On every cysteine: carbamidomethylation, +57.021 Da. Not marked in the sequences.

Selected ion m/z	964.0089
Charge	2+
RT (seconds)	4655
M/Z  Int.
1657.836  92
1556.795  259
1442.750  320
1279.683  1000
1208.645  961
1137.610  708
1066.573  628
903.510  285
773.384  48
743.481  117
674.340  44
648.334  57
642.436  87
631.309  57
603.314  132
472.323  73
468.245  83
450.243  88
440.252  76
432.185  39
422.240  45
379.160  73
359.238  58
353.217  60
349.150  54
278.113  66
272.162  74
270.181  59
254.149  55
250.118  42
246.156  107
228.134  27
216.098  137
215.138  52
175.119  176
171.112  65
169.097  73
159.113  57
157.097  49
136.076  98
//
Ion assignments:
ion	m/z
y1	175.119
y2	246.156
y3	359.238
y4	472.323
y6	642.436
y7	743.481
y8	903.510
y9	1066.573
y10	1137.610
y11	1208.645
y12	1279.683
y13	1442.750
y14	1556.795
y15	1657.836
b2	157.097
b3	270.181
b6	648.334
b4-H2O	353.217
b5-NH3	468.245
b6-NH3	631.309
b8-NH3	773.384
int GL	171.112
int LT	215.138
int TN	216.098
int NY-CO	250.118
int GLT-H2O	254.149
int GLT	272.162
int NY	278.113
int NYA	349.150
int TNY	379.160
immonium Y	136.076
Match: VGLTNYAAAYCTGLLIAR
Confidence in the match: 0.99
Modifications: only the fixed ones | Molecular formula: C86H139N23O25S | Error: -0.0 ppm | Intensity explained: 91% | Cleavages seen: 15 of 17 | Protein: Large ribosomal subunit protein uL18 (DPMN_151457, A0A9D4J6Z2) | Residues: 90-107 | Species: Dreissena polymorpha | Observed mass: 1926.003 Da

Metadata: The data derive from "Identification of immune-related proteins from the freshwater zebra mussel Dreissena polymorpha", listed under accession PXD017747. Organism: Dreissena polymorpha. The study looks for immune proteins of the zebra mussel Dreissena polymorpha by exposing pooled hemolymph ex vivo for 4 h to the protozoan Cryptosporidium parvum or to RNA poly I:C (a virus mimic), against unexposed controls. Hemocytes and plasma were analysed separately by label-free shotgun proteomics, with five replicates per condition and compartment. Protein digestion was performed with trypsin. Tandem mass spectra were obtained on Q Exactive HF.